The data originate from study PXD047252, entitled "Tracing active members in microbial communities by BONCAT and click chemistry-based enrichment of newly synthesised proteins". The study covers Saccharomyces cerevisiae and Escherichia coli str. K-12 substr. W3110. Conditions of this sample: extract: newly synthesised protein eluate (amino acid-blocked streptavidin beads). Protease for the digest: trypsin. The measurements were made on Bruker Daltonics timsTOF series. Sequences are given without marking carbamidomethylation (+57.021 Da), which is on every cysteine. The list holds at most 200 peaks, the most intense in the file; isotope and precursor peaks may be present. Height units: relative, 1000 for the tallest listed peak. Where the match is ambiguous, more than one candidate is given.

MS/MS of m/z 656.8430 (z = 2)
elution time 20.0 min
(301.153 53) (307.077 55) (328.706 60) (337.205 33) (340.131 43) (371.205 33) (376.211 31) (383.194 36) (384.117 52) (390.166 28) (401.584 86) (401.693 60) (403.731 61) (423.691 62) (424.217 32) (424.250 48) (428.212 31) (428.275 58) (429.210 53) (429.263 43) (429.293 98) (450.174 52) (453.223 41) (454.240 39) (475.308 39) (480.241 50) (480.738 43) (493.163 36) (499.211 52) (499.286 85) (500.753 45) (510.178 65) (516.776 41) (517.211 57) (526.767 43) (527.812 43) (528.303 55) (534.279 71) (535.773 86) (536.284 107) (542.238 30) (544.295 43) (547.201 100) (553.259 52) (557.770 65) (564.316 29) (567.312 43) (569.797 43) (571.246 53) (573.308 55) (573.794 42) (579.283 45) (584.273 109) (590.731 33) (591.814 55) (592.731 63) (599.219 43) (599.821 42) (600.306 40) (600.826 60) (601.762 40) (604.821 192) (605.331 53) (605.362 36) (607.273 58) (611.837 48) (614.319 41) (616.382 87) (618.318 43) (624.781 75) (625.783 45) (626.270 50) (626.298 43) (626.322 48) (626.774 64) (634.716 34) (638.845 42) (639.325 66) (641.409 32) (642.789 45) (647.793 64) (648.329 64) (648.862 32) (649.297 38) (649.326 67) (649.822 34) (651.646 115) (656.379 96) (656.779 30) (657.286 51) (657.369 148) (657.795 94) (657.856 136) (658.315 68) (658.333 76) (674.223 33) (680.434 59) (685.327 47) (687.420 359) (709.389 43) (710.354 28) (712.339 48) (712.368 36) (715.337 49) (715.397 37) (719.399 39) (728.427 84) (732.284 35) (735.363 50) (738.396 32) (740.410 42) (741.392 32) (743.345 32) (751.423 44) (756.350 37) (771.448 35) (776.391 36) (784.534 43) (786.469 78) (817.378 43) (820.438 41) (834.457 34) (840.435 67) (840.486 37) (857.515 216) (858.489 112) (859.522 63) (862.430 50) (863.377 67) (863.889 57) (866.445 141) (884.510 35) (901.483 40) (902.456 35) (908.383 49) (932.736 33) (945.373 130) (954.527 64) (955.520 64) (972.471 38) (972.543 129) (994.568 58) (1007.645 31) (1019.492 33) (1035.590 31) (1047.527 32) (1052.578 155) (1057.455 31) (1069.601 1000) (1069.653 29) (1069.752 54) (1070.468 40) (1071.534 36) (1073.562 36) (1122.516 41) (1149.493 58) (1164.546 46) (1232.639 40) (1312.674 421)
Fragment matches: 616.38 -> y5; 687.42 -> y6 +A; 786.47 -> y7 +V; 857.52 -> y8 +A; 429.26 -> y8^2; 972.54 -> y9 +D; 1069.60 -> y10 +P; 599.82 -> y11^2 +E; 626.27 -> b6; 534.28 -> b10^2; 569.80 -> b11^2 +A; 840.49 -> y8-NH3; 954.53 -> y9-H2O; 955.52 -> y9-NH3; 1052.58 -> y10-NH3; 510.18 -> b5-NH3; 648.33 -> parent-NH3^2; 383.19 -> PDAV internal
Assignment: NEPDAVAEKLAR 0.99
Calculated monoisotopic mass: 1311.6783 Da
Precursor error: -5.2 ppm
Matched intensity: 25%
Bonds covered: 9 of 11
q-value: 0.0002
Taxon: Escherichia coli
Residues the ladder does not order: E8-L10